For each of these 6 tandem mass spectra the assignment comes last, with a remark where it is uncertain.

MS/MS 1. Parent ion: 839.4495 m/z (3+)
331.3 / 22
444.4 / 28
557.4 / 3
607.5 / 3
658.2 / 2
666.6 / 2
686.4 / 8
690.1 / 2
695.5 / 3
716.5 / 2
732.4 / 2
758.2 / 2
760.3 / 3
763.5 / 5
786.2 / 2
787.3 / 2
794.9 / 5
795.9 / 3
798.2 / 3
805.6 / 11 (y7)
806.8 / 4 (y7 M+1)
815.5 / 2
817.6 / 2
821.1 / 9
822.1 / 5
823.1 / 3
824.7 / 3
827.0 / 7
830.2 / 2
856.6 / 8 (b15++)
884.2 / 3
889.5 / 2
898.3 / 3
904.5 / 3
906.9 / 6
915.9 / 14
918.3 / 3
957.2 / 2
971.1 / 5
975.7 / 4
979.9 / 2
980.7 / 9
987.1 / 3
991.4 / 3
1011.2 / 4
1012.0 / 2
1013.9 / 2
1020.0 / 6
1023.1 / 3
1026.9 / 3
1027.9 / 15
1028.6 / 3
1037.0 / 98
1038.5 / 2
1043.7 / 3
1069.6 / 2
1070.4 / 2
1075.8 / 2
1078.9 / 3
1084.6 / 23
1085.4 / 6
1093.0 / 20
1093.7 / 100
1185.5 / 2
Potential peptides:
#1 ENEGINK[Label:13C(6)]DDPFLFSVLEIIPSK[Label:13C(6)]: speculative, 35%
#2 MSLMVKQADEIEQILVHKFTR: speculative, 5%

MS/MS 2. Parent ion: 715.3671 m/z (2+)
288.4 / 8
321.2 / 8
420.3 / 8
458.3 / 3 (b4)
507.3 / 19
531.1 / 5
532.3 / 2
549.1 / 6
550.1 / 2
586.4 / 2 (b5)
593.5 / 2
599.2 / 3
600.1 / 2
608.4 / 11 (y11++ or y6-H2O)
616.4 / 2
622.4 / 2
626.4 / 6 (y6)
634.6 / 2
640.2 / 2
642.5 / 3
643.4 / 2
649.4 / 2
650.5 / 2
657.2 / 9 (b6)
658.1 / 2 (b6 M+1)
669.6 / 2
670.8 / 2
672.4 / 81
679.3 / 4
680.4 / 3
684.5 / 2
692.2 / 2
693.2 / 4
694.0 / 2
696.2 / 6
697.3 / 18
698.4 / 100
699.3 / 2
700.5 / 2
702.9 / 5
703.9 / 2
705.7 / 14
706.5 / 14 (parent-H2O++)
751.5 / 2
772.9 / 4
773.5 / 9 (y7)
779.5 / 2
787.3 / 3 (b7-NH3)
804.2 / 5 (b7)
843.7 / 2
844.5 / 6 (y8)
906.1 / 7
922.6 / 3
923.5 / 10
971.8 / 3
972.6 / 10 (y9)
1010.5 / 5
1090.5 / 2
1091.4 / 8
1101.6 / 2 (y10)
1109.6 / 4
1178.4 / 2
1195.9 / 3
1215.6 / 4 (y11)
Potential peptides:
#1 DVNEQAFLSVSSK[Label:13C(6)]: firm, 99%
Theoretical neutral mass: 1428.7192 Da; Explained intensity: 18%

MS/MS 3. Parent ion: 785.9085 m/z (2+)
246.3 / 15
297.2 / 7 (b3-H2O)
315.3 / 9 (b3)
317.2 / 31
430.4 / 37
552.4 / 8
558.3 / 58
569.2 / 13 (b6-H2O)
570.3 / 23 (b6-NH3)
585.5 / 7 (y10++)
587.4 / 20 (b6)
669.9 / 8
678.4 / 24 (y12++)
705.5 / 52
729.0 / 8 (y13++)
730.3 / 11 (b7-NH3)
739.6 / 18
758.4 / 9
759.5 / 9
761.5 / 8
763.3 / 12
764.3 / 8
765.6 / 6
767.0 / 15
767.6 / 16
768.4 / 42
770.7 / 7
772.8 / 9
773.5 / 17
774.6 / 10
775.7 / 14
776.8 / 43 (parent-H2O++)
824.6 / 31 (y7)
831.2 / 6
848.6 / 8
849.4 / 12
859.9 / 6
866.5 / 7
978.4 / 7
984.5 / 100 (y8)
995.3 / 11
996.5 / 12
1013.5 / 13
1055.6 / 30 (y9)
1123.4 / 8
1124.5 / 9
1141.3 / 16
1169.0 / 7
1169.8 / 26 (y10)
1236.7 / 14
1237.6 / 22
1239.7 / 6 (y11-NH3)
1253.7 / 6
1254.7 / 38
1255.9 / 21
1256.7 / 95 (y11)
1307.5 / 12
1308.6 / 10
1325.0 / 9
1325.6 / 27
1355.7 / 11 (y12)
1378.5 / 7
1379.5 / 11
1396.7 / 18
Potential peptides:
#1 NTVSNAC[Carbamidomethyl]LFQIAAR[Label:13C(6)]: firm, 99%
Theoretical neutral mass: 1569.8029 Da; Explained intensity: 39%

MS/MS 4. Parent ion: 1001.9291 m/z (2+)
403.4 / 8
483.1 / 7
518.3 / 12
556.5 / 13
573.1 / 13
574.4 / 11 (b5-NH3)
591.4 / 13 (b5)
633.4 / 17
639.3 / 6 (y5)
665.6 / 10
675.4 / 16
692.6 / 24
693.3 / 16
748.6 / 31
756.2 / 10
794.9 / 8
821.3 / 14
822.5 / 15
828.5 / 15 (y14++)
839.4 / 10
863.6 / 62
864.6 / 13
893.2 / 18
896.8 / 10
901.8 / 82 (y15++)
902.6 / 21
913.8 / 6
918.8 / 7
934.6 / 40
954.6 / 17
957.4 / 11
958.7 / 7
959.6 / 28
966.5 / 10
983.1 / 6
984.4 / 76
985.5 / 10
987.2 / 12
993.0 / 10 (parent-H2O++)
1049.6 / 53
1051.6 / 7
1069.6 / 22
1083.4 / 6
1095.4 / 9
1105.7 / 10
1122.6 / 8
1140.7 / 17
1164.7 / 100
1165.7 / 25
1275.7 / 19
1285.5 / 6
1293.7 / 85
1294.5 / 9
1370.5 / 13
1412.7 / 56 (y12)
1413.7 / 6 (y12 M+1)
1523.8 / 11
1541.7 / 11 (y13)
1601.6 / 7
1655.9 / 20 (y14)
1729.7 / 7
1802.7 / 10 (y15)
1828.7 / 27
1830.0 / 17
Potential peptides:
#1 TVFNELEDDADDDDEVR[Label:13C(6)]: tentative, 50%

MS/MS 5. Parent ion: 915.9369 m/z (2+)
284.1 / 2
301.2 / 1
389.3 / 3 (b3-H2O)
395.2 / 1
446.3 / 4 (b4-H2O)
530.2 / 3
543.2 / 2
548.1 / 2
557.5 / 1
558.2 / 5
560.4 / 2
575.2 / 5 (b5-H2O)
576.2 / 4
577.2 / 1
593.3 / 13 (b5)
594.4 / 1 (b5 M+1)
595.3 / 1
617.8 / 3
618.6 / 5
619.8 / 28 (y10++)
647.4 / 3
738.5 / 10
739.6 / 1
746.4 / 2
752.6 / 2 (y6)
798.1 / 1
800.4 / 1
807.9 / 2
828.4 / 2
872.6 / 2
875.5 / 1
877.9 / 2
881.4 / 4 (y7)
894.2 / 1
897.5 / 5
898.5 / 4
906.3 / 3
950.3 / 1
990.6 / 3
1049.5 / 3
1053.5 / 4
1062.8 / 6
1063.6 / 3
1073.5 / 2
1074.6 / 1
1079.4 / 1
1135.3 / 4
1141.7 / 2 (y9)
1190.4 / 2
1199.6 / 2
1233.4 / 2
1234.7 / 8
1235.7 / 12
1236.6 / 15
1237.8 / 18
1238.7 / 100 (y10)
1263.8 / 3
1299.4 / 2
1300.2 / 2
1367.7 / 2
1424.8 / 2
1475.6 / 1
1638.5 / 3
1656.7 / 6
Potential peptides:
#1 EYNGEPPYEMVELVR[Label:13C(6)]: good, 90%
Theoretical neutral mass: 1829.8601 Da; Explained intensity: 47%

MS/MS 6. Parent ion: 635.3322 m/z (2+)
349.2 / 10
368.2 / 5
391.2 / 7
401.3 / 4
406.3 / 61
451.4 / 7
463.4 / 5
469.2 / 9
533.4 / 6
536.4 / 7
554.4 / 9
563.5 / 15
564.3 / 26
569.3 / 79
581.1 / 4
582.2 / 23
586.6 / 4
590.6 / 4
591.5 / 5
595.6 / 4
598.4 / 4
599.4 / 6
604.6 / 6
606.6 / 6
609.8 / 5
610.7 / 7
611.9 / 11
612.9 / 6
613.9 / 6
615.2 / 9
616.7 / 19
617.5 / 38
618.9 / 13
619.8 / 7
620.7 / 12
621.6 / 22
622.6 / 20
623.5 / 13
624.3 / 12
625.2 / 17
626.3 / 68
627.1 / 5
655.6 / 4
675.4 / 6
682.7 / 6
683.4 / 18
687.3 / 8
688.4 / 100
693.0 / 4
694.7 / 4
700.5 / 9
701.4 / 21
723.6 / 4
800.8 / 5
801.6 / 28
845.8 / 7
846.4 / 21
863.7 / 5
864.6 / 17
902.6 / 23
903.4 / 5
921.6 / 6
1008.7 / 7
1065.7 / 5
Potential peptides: no confident match

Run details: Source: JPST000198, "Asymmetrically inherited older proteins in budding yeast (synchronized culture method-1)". Sample organism: Saccharomyces cerevisiae. The digestion used trypsin. The experiment used LTQ Orbitrap as its mass spectrometer. Low-resolution MS/MS; allow 0.5 m/z on fragment masses.